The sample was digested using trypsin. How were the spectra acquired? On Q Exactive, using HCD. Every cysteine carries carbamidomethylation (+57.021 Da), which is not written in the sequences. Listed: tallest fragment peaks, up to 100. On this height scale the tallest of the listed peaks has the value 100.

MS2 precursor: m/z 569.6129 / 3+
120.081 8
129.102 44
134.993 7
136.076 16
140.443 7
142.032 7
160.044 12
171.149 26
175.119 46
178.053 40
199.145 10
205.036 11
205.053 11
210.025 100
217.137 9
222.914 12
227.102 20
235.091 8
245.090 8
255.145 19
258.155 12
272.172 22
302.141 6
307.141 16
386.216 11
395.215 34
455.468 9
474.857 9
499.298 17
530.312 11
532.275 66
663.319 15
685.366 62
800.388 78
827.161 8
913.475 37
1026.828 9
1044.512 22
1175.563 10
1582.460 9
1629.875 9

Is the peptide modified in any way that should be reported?
No modification to report.

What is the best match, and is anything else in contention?
* TRHHMMIDGEINPR: 99%

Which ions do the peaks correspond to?
y7 = 800.388, b4 = 532.275, y6 = 685.366, y1 = 175.119, y8 = 913.475, b3 = 395.215, y2 = 272.172, y9 = 1044.512, y2-NH3 = 255.145, y4 = 499.298, b5 = 663.319, b2 = 258.155, y3 = 386.216, y10 = 1175.563

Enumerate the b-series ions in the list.
b2, b3, b4 and b5.